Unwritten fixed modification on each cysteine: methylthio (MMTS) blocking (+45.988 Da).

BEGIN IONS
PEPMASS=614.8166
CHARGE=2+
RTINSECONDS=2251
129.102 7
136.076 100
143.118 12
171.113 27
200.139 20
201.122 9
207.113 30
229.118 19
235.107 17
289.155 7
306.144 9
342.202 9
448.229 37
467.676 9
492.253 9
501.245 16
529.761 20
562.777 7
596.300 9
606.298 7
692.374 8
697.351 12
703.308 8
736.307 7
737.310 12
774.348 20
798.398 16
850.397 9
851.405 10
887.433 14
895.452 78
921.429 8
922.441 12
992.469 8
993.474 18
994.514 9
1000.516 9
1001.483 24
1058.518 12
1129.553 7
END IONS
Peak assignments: y5 = 596.300, y6 = 697.351, y7 = 798.398, y8 = 895.452, y8^2 = 448.229, y9 = 1058.518, y9^2 = 529.761, y10 = 1129.553, b2 = 171.113, y1-18 = 129.102, a2 = 143.118, precursor-17^2 = 606.298, AY-28 internal = 207.113, AY internal = 235.107, imm Y = 136.076
Best hit: VAYPTTYASQK [0.99]
PTMs: none
Chemical formula: C56H85N13O18
Calculated mass: 1227.6136 Da
Mass error: +4.1 ppm
Explained intensity: 57%
Bonds covered: 6 of 10
Neutral mass: 1227.619 Da

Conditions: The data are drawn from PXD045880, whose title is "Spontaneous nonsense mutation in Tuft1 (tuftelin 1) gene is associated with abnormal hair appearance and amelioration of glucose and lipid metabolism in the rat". The biological source of the sample is Rattus norvegicus. Recorded for this sample: strain: BXH6 recombinant inbred; material: liver; genotype: Tuft1 nonsense mutant. Protease used: trypsin. Mass spectrometer: Orbitrap Exploris 480. Fragmentation method: HCD.